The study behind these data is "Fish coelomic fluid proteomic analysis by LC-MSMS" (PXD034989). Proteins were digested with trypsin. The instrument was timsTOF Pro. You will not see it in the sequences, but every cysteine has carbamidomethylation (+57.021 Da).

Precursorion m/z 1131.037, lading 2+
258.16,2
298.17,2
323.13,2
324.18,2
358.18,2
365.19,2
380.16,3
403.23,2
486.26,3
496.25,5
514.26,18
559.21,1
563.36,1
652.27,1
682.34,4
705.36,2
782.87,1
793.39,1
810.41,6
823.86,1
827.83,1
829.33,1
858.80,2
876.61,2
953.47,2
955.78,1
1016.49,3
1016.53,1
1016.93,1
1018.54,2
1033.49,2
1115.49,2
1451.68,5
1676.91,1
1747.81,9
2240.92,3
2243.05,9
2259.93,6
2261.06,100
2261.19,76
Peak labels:
  1033.49 y9
  1451.68 y13
  1747.81 y16
  1016.49 y19 2+
  358.18 b3
  514.26 b5
  682.34 b7
  810.41 b8
  486.26 y4-H2O
  496.25 b5-H2O
  793.39 b8-NH3
  2261.06 prec
Best match: TQQGVPAQPSSFEAEAELDTR - probable, 90%
Chemical formula: C95H149N27O37
Monoisotopic mass: 2260.0608 Da
Intensity explained: 54%
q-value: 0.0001